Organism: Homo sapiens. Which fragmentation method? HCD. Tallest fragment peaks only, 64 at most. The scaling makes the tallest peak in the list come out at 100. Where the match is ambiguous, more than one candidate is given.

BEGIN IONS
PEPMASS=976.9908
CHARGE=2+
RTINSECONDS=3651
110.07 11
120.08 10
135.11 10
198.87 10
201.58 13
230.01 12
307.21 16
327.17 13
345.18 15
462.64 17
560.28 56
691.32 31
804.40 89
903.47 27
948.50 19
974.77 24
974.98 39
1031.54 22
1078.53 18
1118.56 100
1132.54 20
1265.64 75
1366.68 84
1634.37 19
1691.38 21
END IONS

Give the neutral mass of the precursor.
Mass (neutral) 1951.967 Da, computed as (m/z − 1.00728) × 2.

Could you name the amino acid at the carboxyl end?
Arginine, i.e. R.

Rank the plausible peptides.
LSGSLETFSQVLMEQQR
Probability: 99%

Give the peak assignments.
120.08 F immonium, 327.17 b_4-H2O, 345.18 b_4, 560.28 y_4, 691.32 y_5, 804.40 y_6, 903.47 y_7, 1031.54 y_8, 1118.56 y_9, 1132.54 b_11-NH3, 1265.64 y_10, 1366.68 y_11

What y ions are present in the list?
y4, y5, y6, y7, y8, y9, y10 and y11.

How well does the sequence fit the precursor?
A theoretical m/z of 976.9909 puts the error at -0.1 ppm.

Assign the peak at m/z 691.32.
m/z 691.32 represents y_5, namely the last 5 residues (MEQQR), charge 1+.

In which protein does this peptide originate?
Protein DDI1 homolog 1 (DDI1, Q8WTU0), residues 172 to 188.